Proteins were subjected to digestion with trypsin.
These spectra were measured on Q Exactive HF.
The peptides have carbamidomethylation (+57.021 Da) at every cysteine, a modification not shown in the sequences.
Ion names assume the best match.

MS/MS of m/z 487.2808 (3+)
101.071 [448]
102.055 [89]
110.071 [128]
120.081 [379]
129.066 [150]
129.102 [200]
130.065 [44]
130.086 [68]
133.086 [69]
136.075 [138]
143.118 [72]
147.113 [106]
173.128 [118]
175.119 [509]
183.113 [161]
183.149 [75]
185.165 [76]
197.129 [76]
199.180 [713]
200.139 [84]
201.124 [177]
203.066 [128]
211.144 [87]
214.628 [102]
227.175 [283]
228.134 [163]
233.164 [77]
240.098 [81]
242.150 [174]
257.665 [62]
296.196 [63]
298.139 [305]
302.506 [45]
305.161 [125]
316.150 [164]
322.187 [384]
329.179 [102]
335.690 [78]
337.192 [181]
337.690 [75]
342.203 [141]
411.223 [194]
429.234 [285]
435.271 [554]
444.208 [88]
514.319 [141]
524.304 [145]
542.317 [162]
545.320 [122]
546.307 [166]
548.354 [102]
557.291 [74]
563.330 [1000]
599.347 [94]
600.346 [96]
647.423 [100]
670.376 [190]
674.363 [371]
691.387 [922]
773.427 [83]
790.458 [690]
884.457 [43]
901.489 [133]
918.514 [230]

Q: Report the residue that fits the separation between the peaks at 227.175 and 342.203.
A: The separation is 115.028, consistent with aspartate (D) at residue mass 115.027.

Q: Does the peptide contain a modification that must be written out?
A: None to report.

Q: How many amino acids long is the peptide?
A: 12 residues.

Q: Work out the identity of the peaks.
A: 563.330: y4+ | 691.387: y5+ | 199.180: a2+ | 790.458: y6+ | 435.271: y3+ | 175.119: y1+ | 101.071: immonium Q | 322.187: y2+ | 120.081: immonium F | 674.363: y5-NH3+ | 298.139: int. LDS-H2O | 429.234: b4+ | 227.175: b2+ | 918.514: y7+ | 411.223: b4-H2O+ | 670.376: b6+ | 201.124: int. SL | 242.150: int. LQ | 546.307: y4-NH3+ | 316.150: int. LDS | 228.134: int. QV | 542.317: b5+ | 183.113: int. SL-H2O | 524.304: b5-H2O+ | 342.203: b3+ | 514.319: a5+ | 901.489: y7-NH3+ | 203.066: int. DS | 305.161: y2-NH3+ | 545.320: y4-H2O+ | 173.128: int. SL-CO | 329.179: int. SLQ | 444.208: int. DSLQ | 200.139: int. QV-CO | 773.427: y6-NH3+

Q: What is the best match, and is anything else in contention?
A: LLDSLQVQQLFR - high

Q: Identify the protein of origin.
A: Spectrin alpha chain (A0A7M7IPM5), residues 785 to 796; it is shared, with other genes numbering 1.

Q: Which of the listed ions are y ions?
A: y1, y2, y3, y4, y5, y6 and y7.

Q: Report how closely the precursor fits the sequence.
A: By calculation the m/z is 487.2804, which means an error of +0.8 ppm.